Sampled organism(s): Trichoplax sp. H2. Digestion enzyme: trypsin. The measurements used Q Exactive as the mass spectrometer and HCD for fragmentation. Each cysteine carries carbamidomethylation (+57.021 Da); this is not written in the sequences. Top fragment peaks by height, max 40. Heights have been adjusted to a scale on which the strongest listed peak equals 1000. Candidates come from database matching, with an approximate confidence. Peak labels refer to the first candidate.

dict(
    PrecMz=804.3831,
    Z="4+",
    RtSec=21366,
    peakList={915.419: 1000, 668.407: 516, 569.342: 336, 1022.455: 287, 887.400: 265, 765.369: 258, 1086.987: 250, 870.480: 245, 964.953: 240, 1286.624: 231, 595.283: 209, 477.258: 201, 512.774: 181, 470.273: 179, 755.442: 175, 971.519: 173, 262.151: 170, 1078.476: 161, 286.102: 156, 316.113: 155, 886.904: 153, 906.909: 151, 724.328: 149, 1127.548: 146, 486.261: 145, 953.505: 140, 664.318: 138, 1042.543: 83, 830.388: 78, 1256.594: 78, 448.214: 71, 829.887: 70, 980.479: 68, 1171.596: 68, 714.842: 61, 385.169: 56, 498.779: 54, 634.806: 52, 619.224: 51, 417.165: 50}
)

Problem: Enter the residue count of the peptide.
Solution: Its length is 30 residues.

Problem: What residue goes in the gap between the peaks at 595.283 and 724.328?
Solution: They sit 129.045 apart, and that matches glutamate (E) (residue mass 129.043).

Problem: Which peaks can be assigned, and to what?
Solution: 262.151 is y2, 448.214 is y4, 595.283 is y5, 724.328 is y6, 980.479 is y8, 1127.548 is y9, 1256.594 is y10, 664.318 is y11²⁺, 714.842 is y12²⁺, 765.369 is y13²⁺, 829.887 is y14²⁺, 886.904 is y15²⁺, 915.419 is y16²⁺, 964.953 is y17²⁺, 1086.987 is y19²⁺, 470.273 is b5, 569.342 is b6, 668.407 is b7, 755.442 is b8, 971.519 is b10, 486.261 is b10²⁺, 1042.543 is b11, 1171.596 is b12, 1286.624 is b13, 906.909 is y16-NH3²⁺, 1078.476 is y19-NH3²⁺, 953.505 is b10-H2O, 477.258 is b10-H2O²⁺, 512.774 is b11-H2O²⁺, 634.806 is b13-H2O²⁺, 316.113 is int. AED, 417.165 is int. DTAE, 830.388 is y14²⁺ iso1, 887.400 is y15²⁺ iso1

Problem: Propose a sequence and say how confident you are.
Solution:
#1 KGANVVVSDTAEDVGNETTAEFQKEFGESR: very strong

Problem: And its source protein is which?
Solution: 15-hydroxyprostaglandin dehydrogenase [NAD(+)] (TRIADDRAFT_37607, B3RVY5, Trichoplax adhaerens), residues 30 to 59.

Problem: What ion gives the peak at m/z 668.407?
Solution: m/z 668.407, ion b7, the first 7 residues (KGANVVV), charge 1+.

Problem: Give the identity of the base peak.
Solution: It is y16²⁺ at m/z 915.419: the last 16 residues (GNETTAEFQKEFGESR), charge 2+.